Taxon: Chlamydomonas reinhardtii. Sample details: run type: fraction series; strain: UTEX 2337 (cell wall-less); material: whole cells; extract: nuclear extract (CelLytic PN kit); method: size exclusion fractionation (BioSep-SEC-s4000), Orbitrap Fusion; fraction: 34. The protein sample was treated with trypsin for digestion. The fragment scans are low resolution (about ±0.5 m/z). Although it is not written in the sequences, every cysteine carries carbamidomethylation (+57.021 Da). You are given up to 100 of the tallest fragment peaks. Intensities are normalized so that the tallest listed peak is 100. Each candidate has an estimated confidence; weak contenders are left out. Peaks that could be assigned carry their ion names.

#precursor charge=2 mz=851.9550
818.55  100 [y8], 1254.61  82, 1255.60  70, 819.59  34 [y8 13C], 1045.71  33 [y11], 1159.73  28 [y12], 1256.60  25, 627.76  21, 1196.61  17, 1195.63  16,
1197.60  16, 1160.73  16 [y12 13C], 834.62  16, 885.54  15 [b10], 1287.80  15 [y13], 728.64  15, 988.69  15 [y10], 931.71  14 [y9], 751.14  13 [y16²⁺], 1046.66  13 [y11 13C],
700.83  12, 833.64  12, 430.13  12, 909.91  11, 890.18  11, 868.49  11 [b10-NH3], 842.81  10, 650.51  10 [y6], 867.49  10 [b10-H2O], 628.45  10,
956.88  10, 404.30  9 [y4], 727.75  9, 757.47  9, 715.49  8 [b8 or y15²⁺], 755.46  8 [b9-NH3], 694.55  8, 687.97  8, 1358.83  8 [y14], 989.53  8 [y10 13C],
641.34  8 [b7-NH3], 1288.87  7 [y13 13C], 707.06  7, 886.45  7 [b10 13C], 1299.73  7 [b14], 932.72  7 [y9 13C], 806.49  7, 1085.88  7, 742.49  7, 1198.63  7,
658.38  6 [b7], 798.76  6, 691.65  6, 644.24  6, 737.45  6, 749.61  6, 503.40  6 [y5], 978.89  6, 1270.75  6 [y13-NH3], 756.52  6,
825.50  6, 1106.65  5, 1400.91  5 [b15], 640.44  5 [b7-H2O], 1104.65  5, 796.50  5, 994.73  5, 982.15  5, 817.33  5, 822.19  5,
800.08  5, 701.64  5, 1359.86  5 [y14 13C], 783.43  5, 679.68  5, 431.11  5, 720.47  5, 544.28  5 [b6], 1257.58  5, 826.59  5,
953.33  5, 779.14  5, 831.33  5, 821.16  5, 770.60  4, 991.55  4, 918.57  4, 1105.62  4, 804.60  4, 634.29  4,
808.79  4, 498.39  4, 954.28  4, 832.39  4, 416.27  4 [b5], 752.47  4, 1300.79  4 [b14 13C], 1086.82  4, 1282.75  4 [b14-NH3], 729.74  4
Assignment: TTAAAQNGGLPAFVTGVK, very high, 99%
PTMs: none
Error: -5.6 ppm
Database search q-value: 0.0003
Protein match: Fe2OG dioxygenase domain-containing protein (CHLRE_08g379950v5, A0A2K3DHZ3)
Taxon: Chlamydomonas reinhardtii
Neutral mass: 1701.895 Da
Order not fixed by the main ion series: P11-A12, G16-K18